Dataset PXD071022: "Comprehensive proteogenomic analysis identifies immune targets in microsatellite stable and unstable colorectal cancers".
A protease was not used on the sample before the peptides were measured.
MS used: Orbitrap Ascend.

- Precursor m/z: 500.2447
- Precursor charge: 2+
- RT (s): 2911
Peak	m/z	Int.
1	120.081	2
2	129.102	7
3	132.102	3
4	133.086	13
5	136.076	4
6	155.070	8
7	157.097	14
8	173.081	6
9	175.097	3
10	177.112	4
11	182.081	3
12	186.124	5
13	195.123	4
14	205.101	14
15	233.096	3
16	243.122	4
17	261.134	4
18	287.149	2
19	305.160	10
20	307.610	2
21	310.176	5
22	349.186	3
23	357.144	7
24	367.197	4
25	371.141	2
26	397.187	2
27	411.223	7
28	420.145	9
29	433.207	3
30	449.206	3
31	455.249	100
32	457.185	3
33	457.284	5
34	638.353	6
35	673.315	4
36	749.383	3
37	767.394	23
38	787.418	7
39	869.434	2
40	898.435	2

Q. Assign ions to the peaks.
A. immonium Y = 136.076, y1 = 182.081, a2 = 205.101, b2 = 233.096, y2 = 310.176, y6 = 638.353, y7-H2O = 749.383, y7 = 767.394, y8 = 898.435

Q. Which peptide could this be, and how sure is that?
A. TMEGGTLKY - secure, 98%

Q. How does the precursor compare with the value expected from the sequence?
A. The m/z should be 500.2444 in theory, so the error is +0.6 ppm.

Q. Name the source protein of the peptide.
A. 1-phosphatidylinositol 4,5-bisphosphate phosphodiesterase gamma-2 (PLCG2, P16885), residues 591 to 599.

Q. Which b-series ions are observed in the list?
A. b2.

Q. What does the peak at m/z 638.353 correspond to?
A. The m/z 638.353 peak is y6, meaning the last 6 residues (GGTLKY), charge 1+.